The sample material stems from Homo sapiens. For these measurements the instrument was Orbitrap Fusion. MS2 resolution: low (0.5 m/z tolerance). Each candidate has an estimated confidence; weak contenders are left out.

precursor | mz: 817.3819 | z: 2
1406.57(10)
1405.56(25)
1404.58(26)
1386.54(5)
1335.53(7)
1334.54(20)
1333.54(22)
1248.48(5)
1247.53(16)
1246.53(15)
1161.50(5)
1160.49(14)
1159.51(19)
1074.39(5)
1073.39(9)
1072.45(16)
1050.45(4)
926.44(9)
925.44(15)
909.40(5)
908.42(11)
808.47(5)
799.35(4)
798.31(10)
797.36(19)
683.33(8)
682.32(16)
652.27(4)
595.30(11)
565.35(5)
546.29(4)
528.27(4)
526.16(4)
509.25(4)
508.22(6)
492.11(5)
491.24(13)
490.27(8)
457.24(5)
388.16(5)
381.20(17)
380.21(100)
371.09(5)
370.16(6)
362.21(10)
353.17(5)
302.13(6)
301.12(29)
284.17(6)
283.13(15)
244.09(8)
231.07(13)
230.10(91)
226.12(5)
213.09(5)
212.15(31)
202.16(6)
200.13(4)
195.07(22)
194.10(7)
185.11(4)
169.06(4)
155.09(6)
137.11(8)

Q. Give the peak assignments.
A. 155.09 [y1+ +K[Label:13C(6)15N(2)]], 212.15 [y2+ +G], 380.21 [y4+ +PA], 508.22 [y5+ +Q], 595.30 [y6+ +S], 682.32 [y7+ +S], 797.36 [y8+ +D], 925.44 [y9+ +Q], 1072.45 [y10+ +F], 1159.51 [y11+ +S], 1246.53 [y12+ +S], 1333.54 [y13+ +S], 1404.58 [y14+ +A], 230.10 [b2+ +TQ], 301.12 [b3+ +A], 388.16 [b4+ +S], 137.11 [y1-H2O+], 194.10 [y2-H2O+], 195.07 [y2-NH3+], 362.21 [y4-H2O+], 490.27 [y5-H2O+], 491.24 [y5-NH3+], 908.42 [y9-NH3+], 1386.54 [y14-H2O+], 370.16 [b4-H2O+], 457.24 [b5-H2O+], 202.16 [a2+], 283.13 [y3+ or b3-H2O+], 808.47 [p-H2O++], 381.20 [y4+ isotope], 492.11 [y5-NH3+ isotope], 683.33 [y7+ isotope], 798.31 [y8+ isotope], 909.40 [y9-NH3+ isotope], 926.44 [y9+ isotope], 1073.39 [y10+ isotope], 1160.49 [y11+ isotope]

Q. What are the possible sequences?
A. TQASSSFQDSSQPAGK[Label:13C(6)15N(2)]
Est. probability: 0.99

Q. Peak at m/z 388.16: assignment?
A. m/z 388.16: b4+, the first 4 residues (TQAS), charge 1+.